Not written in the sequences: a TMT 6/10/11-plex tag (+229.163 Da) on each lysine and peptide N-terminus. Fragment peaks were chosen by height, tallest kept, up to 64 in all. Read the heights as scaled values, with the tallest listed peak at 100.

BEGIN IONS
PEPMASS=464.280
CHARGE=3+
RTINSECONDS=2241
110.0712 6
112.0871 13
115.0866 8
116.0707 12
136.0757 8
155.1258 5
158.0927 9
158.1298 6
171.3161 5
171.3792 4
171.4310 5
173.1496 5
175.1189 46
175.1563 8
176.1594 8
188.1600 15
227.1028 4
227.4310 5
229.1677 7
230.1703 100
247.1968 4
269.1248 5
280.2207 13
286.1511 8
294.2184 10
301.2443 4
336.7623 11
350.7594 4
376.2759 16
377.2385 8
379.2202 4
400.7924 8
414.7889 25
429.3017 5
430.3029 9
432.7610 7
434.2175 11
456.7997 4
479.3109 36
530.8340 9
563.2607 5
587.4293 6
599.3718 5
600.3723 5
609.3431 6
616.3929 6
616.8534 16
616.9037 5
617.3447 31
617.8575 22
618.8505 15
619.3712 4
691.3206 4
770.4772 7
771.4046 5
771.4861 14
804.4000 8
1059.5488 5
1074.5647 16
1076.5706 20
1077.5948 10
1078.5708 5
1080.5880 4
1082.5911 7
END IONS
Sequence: KLQEMQR (prob. 0.99)
Modified residues: only the fixed ones; Elemental formula: C54[13C]8H109N15[15N]2O16S; Matched intensity: 40%; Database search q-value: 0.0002; Protein match: Abnormal spindle-like microcephaly-associated protein (ASPM, Q8IZT6); Residues: 2476-2482; Taxon: Homo sapiens; Measured neutral mass: 1389.818 Da; Residues the ladder does not order: M5-Q6
Labelled peaks: 175.1189: y1; 434.2175: y3; 563.2607: y4; 691.3206: y5; 804.4000: y6; 587.4293: b1; 294.2184: b1^2+; 350.7594: b2^2+; 414.7889: b3^2+; 479.3109: b4^2+; 158.0927: y1-NH3; 286.1511: y2-NH3; 112.0871: R-NH3 immonium; 230.1703: cleaved tag

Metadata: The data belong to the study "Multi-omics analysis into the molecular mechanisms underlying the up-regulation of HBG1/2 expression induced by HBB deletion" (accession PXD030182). Origin (species): Homo sapiens. Conditions of this sample: strain: HUDEP2; material: cells; mixed conditions: wild type and HBB knockout. The peptides come from proteins digested with trypsin. The instrument was LTQ Orbitrap, and the fragmentation method was HCD.